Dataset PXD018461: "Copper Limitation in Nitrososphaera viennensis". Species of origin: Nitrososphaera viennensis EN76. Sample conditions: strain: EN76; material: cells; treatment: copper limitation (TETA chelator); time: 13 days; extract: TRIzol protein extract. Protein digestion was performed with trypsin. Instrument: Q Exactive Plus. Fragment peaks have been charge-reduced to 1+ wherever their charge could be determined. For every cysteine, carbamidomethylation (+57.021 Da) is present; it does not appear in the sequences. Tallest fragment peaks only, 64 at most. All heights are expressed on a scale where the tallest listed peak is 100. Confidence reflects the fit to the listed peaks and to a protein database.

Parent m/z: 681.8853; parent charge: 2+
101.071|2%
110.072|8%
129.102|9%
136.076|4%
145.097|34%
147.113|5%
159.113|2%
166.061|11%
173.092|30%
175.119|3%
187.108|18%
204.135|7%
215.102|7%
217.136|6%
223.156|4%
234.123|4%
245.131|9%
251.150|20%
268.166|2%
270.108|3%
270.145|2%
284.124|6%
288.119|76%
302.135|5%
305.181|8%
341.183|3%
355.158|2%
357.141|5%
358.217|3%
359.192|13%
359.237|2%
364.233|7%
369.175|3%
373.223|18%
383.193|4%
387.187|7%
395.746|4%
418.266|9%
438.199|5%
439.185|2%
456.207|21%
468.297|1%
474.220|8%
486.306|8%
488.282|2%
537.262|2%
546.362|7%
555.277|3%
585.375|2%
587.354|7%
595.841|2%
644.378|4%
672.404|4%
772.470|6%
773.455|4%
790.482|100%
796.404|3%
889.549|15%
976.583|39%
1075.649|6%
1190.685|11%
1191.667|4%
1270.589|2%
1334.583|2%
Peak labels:
147.113  y1
204.135  y2
305.181  y3
418.266  y4
546.362  y5
790.482  y7
395.746  y7++
889.549  y8
976.583  y9
1075.649  y10
1190.685  y11
595.841  y11++
173.092  b2
288.119  b3
387.187  b4
474.220  b5
129.102  y1-H2O
187.108  y2-NH3
772.470  y7-H2O
773.455  y7-NH3
270.108  b3-H2O
369.175  b4-H2O
456.207  b5-H2O
555.277  b6-H2O
145.097  a2
359.192  a4
215.102  internal-DV
284.124  internal-DVS-H2O
302.135  internal-DVS
373.223  internal-PFK
486.306  internal-PFKL
587.354  internal-PFKLT
644.378  internal-PFKLTG
Top candidate: TADVSVPFKLTGK [99%]
Modified residues: none; Molecular formula: C62H103N15O19; Calculated monoisotopic mass: 1361.7555 Da; Cleavages seen: 10 of 12; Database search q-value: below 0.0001; Measured neutral mass: 1361.756 Da